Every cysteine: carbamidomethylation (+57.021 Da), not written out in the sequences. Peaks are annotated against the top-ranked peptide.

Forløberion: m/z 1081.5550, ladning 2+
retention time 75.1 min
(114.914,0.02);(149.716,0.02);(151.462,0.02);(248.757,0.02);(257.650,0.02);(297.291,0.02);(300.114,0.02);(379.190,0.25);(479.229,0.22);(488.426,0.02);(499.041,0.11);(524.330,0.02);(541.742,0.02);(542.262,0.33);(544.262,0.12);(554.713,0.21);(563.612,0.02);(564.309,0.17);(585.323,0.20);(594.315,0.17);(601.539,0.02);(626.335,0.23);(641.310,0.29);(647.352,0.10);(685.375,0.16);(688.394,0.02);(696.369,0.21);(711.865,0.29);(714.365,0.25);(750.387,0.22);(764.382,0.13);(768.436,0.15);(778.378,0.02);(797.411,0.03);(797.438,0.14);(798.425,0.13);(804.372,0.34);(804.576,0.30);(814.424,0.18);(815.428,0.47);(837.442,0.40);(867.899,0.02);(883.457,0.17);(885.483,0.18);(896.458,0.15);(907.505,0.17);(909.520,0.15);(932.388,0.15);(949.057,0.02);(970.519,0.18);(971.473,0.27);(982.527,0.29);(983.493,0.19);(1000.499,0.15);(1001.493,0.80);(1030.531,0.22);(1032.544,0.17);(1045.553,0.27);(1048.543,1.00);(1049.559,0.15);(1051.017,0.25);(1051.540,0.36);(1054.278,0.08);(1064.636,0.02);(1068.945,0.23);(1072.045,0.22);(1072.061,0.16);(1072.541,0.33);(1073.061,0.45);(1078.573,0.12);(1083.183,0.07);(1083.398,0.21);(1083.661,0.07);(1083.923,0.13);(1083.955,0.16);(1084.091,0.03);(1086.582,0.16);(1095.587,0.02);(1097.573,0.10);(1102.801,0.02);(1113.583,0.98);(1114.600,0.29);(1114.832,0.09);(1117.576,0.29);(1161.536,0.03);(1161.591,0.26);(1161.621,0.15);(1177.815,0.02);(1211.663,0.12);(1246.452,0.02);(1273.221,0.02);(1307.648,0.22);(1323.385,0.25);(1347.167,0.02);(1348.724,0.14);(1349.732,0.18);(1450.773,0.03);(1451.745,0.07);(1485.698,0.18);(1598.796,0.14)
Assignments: -
Best candidate: none found

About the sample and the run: Sample conditions: organism: Macaca fascicularis; material: sperm. The peptides result from digestion with trypsin. Mass spectrometer used: timsTOF Pro.